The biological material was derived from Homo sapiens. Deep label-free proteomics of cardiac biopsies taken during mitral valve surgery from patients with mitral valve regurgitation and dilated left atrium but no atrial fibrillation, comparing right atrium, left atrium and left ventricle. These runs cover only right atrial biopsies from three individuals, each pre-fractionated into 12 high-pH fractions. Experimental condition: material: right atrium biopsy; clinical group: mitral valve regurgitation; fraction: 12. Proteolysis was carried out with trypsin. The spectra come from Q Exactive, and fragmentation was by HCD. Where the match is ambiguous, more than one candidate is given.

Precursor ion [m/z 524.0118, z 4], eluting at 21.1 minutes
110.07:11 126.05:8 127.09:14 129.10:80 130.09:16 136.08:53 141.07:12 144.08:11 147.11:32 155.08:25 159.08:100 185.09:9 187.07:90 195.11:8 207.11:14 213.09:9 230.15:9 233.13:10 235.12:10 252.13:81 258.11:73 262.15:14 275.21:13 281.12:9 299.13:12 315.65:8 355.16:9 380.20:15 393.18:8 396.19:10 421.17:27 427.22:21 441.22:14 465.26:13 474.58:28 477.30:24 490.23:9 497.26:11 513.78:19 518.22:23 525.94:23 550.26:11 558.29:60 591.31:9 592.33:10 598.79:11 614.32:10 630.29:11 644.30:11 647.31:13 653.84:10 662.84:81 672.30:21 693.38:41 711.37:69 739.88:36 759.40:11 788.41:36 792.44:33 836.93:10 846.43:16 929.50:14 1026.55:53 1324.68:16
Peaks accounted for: 110.07: H immonium, 127.09: internal-PG-CO, 129.10: y1-H2O, 130.09: y1-NH3, 136.08: Y immonium, 147.11: y1, 155.08: internal-PG, 159.08: a2, 185.09: internal-PS, 187.07: b2, 195.11: internal-PP, 230.15: y4-H2O²⁺, 235.12: internal-PH, 252.13: internal-PPG, 258.11: b3, 275.21: y2, 281.12: internal-PSN-H2O, 299.13: internal-PSN, 393.18: a4, 396.19: internal-PPSN, 421.17: b4, 465.26: y8²⁺, 474.58: y13³⁺, 477.30: y4, 490.23: a5, 513.78: y9²⁺, 518.22: b5, 525.94: y15³⁺, 550.26: internal-PHVTD, 558.29: y16³⁺, 592.33: y5, 614.32: y11²⁺, 644.30: a7, 653.84: y12-H2O²⁺, 662.84: y12²⁺, 672.30: b7, 693.38: y6, 711.37: y13²⁺, 739.88: y14²⁺, 788.41: y15²⁺, 792.44: y7, 836.93: y16²⁺, 929.50: y8, 1026.55: y9, 1324.68: y12
Putative peptide: DAAYPPGPPSNPHVTDTTKK 0.99
Modifications: none | Elemental formula: C92H141N25O31 | Cleavages seen: 16 of 19 | Protein match: Titin (TTN, Q8WZ42) | Organism: Homo sapiens | Observed mass: 2092.018 Da | Stretches of unproven order: D1-A2, S10-N11